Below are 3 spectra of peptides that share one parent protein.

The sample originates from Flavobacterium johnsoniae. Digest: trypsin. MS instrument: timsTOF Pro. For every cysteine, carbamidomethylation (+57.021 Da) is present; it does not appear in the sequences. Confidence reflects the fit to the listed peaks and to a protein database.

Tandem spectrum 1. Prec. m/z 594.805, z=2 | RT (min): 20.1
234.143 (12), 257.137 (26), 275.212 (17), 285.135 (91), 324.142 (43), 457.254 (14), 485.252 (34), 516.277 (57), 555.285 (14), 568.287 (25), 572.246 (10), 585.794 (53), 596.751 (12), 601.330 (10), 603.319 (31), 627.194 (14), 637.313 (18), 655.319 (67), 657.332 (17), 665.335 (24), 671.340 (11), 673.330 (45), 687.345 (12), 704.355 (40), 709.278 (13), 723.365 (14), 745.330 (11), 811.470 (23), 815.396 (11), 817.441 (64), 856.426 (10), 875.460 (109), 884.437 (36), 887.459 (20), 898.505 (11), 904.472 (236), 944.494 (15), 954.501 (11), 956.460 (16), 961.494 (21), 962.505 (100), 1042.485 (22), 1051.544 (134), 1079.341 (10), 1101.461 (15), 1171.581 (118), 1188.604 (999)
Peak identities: 234.143 is y_2; 516.277 is y_5; 603.319 is y_6; 704.355 is y_7; 817.441 is y_8; 904.472 is y_9; 1051.544 is y_10; 285.135 is b_2; 485.252 is b_4; 673.330 is b_6; 884.437 is b_8; 1042.485 is b_10; 887.459 is y_9-NH3; 568.287 is b_5-H2O; 655.319 is b_6-H2O; 257.137 is a_2; 457.254 is a_4; 856.426 is a_8; 585.794 is p-H2O++; 1188.604 is p
Shortlist:
* HFSLTSPNASK: 99%

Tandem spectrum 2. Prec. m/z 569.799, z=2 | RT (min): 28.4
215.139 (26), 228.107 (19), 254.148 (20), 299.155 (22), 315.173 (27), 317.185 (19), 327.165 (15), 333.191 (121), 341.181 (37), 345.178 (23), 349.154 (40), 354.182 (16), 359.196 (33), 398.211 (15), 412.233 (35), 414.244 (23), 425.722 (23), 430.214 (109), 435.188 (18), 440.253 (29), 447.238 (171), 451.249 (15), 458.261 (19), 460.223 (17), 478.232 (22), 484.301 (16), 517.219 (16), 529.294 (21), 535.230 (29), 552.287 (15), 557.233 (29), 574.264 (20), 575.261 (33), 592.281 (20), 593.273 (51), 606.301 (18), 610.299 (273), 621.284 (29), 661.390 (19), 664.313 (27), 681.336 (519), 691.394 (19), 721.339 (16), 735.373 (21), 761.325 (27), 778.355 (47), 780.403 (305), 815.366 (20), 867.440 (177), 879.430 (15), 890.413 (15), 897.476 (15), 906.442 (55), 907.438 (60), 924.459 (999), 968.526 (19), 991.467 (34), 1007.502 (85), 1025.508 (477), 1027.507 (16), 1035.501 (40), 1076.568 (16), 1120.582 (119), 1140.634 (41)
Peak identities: 333.191 is y_2; 447.238 is y_3; 610.299 is y_4; 681.336 is y_5; 780.403 is y_6; 867.440 is y_7; 924.459 is y_8; 1025.508 is y_9; 215.139 is b_2; 359.196 is b_4; 458.261 is b_5; 529.294 is b_6; 430.214 is y_3-NH3; 593.273 is y_4-NH3; 664.313 is y_5-NH3; 906.442 is y_8-H2O; 907.438 is y_8-NH3; 1007.502 is y_9-H2O; 254.148 is b_3-H2O; 341.181 is b_4-H2O; 440.253 is b_5-H2O; 345.178 is internal-TGSV; 349.154 is internal-AYN; 535.230 is internal-AYNW
Shortlist:
* LTGSVAYNWK: 99%

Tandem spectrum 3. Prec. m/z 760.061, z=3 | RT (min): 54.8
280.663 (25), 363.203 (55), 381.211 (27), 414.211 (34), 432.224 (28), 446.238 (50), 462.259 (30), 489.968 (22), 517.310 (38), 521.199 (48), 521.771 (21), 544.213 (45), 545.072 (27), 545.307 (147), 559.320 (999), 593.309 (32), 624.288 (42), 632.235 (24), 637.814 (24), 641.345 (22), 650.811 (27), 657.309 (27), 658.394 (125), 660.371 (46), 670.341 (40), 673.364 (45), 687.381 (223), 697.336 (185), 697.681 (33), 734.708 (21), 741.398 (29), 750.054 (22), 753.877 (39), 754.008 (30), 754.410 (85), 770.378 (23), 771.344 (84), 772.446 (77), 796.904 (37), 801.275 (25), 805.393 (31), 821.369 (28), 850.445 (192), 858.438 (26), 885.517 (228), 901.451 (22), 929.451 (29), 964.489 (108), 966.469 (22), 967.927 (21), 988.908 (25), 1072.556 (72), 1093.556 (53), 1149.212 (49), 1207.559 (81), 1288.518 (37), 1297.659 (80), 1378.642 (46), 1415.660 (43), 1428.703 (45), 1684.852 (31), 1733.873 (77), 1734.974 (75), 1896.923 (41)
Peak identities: 363.203 is y_3; 462.259 is y_4; 559.320 is y_5; 687.381 is y_6; 850.445 is y_7; 964.489 is y_8; 1207.559 is y_10; 697.336 is y_11++; 753.877 is y_12++; 1733.873 is y_14; 446.238 is b_4; 545.307 is b_5; 658.394 is b_6; 772.446 is b_7; 885.517 is b_8; 1428.703 is b_12; 670.341 is y_6-NH3; 858.438 is y_14-H2O++; 754.410 is b_7-H2O; 1297.659 is b_11-NH3; 432.224 is internal-GFQV; 521.199 is internal-NENY; 544.213 is internal-WNEN
Shortlist:
* IGFQVLNLWNENYQPVTSR: 99%

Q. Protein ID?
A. Iron complex outermembrane recepter protein (SAMN05444388_10372, A0A1M5KGD8).

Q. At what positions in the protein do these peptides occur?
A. HFSLTSPNASK (286-296), LTGSVAYNWK (571-580), IGFQVLNLWNENYQPVTSR (628-646).

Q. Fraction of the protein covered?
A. covered=40; length=661 residues; coverage=6%